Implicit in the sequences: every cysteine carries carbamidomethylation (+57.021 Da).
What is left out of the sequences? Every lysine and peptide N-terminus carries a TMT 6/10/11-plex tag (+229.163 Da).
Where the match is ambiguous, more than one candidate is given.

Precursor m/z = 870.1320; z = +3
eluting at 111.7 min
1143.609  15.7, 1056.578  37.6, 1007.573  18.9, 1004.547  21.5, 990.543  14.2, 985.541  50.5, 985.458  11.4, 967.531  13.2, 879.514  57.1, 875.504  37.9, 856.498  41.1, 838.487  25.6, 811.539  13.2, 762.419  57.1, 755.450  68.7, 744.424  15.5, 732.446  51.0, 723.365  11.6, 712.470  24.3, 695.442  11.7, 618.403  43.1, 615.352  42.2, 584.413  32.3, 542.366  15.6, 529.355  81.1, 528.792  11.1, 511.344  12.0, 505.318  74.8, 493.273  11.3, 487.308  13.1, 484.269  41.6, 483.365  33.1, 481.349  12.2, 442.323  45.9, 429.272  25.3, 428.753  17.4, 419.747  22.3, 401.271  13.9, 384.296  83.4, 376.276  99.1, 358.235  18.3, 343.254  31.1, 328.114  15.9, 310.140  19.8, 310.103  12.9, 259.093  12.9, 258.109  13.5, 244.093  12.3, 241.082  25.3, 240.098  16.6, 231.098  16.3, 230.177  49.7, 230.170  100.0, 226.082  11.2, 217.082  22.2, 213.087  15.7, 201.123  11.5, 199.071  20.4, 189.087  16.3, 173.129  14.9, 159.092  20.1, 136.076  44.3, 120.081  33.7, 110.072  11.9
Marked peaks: y1 376.28 | y2 505.32 | y3 618.40 | y4 732.45 | y5 879.51 | y6 1007.57 | b1 343.25 | b2 442.32 | b3 529.36 | b5 755.45 | b6 856.50 | b7 985.54 | b8 1056.58 | b9 1143.61 | y2-H2O 487.31 | y6-NH3 990.54 | b3-H2O 511.34 | b6-H2O 838.49 | b7-H2O 967.53 | int SL-CO 173.13 | int SE-CO 189.09 | int SE-H2O 199.07 | int SL 201.12 | int ET-H2O 213.09 | int SE 217.08 | int ET 231.10 | int EE-H2O 241.08 | int EE 259.09 | imm F 120.08 | tag ion 230.17
Proposed peptides:
1) LVSPETEASEESLQFNLEK, 99%
Chemical formula: C109[13C]8H188N24[15N]2O40 | Theoretical neutral mass: 2607.3685 Da | Matched intensity: 57% | Protein match: TP53-binding protein 1 (TP53BP1, Q12888) | Protein positions: 991-1009 | Measured neutral mass: 2607.374 Da | Order taken from the database: P4-E5, E10-L13

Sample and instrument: Sample species: Homo sapiens. Conditions of this sample: run type: fraction series; material: cells; fraction: 3. The protease here was trypsin. Recorded with HCD fragmentation (instrument: Q Exactive HF).